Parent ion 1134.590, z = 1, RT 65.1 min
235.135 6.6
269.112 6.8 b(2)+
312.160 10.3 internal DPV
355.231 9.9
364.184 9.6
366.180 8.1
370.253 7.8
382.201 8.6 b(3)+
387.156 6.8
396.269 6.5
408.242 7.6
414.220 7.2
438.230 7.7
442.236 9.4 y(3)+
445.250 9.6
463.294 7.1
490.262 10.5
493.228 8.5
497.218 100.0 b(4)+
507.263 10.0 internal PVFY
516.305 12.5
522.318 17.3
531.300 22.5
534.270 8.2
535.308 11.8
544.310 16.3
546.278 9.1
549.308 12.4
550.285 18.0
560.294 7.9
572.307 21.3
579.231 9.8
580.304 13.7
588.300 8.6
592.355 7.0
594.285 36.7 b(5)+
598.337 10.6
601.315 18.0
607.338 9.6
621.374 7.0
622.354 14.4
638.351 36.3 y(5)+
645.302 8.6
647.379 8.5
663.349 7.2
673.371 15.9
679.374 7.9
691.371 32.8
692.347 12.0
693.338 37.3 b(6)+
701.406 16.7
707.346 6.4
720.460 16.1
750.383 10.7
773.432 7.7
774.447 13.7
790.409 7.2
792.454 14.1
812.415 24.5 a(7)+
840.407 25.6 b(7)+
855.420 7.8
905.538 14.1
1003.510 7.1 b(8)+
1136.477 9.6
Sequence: HMLDPVFYL [fairly high]
Monoisotopic mass: 1133.5580 Da | Share of listed intensity explained: 35% | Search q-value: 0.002 | Species: Homo sapiens | Observed mass: 1133.583 Da

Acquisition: Sample origin: Homo sapiens. The sample: material: pancreatic islets; clinical group: non-diabetic donor; treatment: none (untreated); extract: HLA class I-bound peptides (W6/32 immunoprecipitation). Protease digestion: not performed. Acquisition instrument: timsTOF SCP.